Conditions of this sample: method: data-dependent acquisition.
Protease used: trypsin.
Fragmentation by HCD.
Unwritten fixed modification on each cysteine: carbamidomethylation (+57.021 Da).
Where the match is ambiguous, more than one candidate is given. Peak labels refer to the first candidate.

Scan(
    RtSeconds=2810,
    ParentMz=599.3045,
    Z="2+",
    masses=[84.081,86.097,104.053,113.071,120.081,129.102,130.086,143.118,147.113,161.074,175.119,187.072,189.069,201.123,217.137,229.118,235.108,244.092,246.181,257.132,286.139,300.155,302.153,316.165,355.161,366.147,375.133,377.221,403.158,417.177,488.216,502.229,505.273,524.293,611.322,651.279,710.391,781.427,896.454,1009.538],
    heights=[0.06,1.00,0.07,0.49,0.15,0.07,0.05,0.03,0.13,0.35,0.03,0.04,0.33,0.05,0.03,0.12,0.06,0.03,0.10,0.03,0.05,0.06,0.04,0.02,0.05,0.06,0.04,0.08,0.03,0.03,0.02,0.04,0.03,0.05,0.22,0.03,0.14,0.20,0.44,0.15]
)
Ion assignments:
m/z 84.081: K-NH3 immonium
m/z 86.097: L/I immonium
m/z 104.053: M immonium
m/z 120.081: F immonium
m/z 129.102: y1-H2O
m/z 130.086: y1-NH3
m/z 147.113: y1
m/z 161.074: a2
m/z 187.072: internal N[Deamidated]A
m/z 189.069: b2
m/z 201.123: internal IN[Deamidated]-CO
m/z 229.118: internal IN[Deamidated]
m/z 235.108: internal SF
m/z 246.181: y2
m/z 286.139: internal N[Deamidated]AV
m/z 300.155: internal IN[Deamidated]A
m/z 302.153: b3
m/z 366.147: internal SFM
m/z 377.221: y3
m/z 417.177: b4
m/z 488.216: b5
m/z 505.273: y9++
m/z 524.293: y4
m/z 611.322: y5
m/z 710.391: y6
m/z 781.427: y7
m/z 896.454: y8
m/z 1009.538: y9
Putative peptide: GMIN[Deamidated]AVSFMVK
Confidence: 0.99
PTMs: deamidation on N4 | Monoisotopic mass: 1196.5934 Da | Precursor neutral mass: 1196.594 Da